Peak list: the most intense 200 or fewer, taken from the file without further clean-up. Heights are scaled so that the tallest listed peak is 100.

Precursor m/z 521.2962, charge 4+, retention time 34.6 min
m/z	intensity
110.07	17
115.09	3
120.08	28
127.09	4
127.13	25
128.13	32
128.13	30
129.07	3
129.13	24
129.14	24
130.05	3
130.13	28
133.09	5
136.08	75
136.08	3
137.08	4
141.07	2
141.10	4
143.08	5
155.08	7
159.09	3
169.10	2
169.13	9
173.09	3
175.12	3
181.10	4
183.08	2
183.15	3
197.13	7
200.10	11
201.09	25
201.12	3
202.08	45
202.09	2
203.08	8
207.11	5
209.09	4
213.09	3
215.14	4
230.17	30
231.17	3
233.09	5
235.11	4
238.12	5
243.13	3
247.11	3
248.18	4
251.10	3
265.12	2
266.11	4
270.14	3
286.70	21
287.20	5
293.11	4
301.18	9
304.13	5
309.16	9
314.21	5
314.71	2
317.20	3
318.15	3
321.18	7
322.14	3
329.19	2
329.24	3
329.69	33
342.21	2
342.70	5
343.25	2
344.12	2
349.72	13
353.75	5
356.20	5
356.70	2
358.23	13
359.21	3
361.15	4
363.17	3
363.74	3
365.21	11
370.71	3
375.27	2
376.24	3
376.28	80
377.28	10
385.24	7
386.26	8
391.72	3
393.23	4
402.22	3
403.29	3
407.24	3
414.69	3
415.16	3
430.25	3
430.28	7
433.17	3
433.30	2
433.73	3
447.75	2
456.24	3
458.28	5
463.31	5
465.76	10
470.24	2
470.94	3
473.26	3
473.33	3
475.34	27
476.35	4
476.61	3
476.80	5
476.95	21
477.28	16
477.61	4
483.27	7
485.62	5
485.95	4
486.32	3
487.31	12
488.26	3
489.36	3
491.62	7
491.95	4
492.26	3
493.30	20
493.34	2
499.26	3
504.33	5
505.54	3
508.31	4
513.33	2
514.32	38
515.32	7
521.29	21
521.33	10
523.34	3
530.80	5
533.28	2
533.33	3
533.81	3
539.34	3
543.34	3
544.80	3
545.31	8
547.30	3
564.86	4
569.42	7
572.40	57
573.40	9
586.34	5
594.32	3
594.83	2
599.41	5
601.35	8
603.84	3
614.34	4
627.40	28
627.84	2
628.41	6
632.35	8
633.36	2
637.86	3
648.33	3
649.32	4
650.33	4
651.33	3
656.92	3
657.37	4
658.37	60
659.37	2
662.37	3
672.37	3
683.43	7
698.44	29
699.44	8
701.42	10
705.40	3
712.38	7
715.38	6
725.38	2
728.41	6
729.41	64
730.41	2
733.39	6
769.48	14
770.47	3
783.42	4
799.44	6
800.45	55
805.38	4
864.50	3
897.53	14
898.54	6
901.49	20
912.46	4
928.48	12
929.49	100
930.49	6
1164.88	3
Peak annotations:
376.28  y1 +K[TMT6plex]
475.34  y2 +V
572.40  y3 +P
286.70  y3++
864.50  y5 +YE
329.24  b1 +[TMT6plex]-V
386.26  b2 +G
514.32  b3 +Q
627.40  b4 +L
698.44  b5 +A
769.48  b6 +A
897.53  b7 +Q
683.43  y4-H2O
486.32  a3
599.41  a4
304.13  internal-YSA-H2O
322.14  internal-YSA
363.17  internal-AQY
136.08  Y immonium
230.17  cleaved tag
127.13  reporter
128.13  reporter
128.13  reporter
129.13  reporter
129.14  reporter
130.13  reporter
137.08  Y immonium iso1
231.17  cleaved tag iso1
287.20  y3++ iso1
377.28  y1 iso1
476.35  y2 iso1
515.32  b3 iso1
573.40  y3 iso1
628.41  b4 iso1
699.44  b5 iso1
770.47  b6 iso1
898.54  b7 iso1
Sequence: [TMT6plex]-VGQLAAQYSAYEPVK[TMT6plex], 0.99
Modified residues: a TMT 6/10/11-plex tag on the N-terminus and a TMT 6/10/11-plex tag on K15; Chemical formula: C90[13C]8H154N20[15N]2O27; Precursor mass error: -0.3 ppm; Explained intensity: 37%; Backbone bonds with an ion: 11 of 14; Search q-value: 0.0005

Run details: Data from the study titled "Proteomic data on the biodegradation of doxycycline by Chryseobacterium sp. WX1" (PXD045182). The sample under study is from Chryseobacterium sp. P567. Sample conditions: strain: WX1; material: cells; time: 24 h; medium: doxycycline degradation medium. Protease for the digest: trypsin. The spectra come from Orbitrap Exploris 480, and fragmentation was by HCD.